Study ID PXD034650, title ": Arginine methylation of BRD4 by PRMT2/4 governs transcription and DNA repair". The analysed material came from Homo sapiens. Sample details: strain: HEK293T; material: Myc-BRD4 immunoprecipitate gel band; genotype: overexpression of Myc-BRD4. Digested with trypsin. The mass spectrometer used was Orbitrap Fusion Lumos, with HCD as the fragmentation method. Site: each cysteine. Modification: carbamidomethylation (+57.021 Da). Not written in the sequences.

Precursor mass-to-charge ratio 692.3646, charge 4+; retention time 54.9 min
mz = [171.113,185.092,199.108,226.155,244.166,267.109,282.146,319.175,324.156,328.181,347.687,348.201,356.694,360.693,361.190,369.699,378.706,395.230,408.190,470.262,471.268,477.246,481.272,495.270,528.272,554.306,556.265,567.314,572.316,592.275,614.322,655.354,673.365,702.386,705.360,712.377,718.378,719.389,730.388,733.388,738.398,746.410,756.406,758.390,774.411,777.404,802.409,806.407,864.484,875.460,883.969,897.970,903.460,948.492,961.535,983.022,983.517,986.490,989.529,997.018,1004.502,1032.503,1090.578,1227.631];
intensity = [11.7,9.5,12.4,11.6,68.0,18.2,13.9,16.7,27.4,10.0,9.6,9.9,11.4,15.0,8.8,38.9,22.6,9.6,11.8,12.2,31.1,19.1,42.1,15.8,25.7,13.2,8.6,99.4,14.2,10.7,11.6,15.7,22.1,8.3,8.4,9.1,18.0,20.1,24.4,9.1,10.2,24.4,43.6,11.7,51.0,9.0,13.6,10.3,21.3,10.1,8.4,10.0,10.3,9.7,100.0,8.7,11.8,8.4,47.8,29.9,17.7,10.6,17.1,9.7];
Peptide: RKADTTTPTT(+27.99)IDPIHEPPSLPPEPK (45%); or RKADTTTPT(+27.99)TIDPIHEPPSLPPEPK (40%)
Source protein: Bromodomain-containing protein 4 (BRD4, O60885)
Species: Homo sapiens
Fragment matches (first sequence): y9 = 961.535, y5 = 567.314, y2 = 244.166, b7 = 774.411, b7-H2O = 756.406, y9^2 = 481.272, b4 = 471.268, y18^2 = 997.018, int(EPP) = 324.156, b7-H2O^2 = 378.706, b6 = 673.365, y8 = 864.484, y13^2 = 719.389, int(PIHE) = 477.246, int(HE) = 267.109, y10 = 1090.578, b6-H2O = 655.354, b5 = 572.316, int(PPS) = 282.146, b5-H2O = 554.306, int(TP) = 199.108, y4 = 470.262, int(TP-CO) = 171.113, y11^2 = 614.322, y2-H2O = 226.155, b16^2 = 903.460, b6-H2O^2 = 328.181, y16^2 = 897.970, int(PIH) = 348.201, y11 = 1227.631, y17^2 = 948.492, int(PPSL) = 395.230, int(PS) = 185.092, int(PTT(+27.99)ID) = 556.265